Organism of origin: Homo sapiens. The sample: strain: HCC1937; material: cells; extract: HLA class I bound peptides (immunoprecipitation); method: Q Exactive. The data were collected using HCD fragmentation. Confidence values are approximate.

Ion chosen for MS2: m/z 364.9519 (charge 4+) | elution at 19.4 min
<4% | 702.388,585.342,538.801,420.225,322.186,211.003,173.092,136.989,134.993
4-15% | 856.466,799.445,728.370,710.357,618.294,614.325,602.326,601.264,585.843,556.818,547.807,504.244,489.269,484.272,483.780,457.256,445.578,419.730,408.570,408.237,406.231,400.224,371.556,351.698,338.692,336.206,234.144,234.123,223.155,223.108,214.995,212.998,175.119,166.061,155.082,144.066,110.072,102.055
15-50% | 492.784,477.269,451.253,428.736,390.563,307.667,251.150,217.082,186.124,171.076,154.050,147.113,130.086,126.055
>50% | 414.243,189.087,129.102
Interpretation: SEAGKKGPGRPTGSK
Match confidence: firm, 99%
Theoretical neutral mass: 1455.7794 Da
Precursor mass error: -0.6 ppm
Share of listed intensity explained: 61%
Bond coverage: 11 of 14
Species: Homo sapiens
Neutral mass: 1455.778 Da
Marked peaks:
147.113 → y1
234.144 → y2
489.269 → y5
702.388 → y7
351.698 → y7^2
799.445 → y8
400.224 → y8^2
856.466 → y9
428.736 → y9^2
492.784 → y10^2
371.556 → y11^3
585.342 → y12^2
390.563 → y12^3
414.243 → y13^3
457.256 → y14^3
217.082 → b2
129.102 → y1-H2O
130.086 → y1-NH3
419.730 → y9-H2O^2
420.225 → y9-NH3^2
483.780 → y10-H2O^2
484.272 → y10-NH3^2
189.087 → a2
155.082 → GP internal
186.124 → GK internal
408.237 → PGRP internal
102.055 → imm. E
585.843 → y12^2 isotope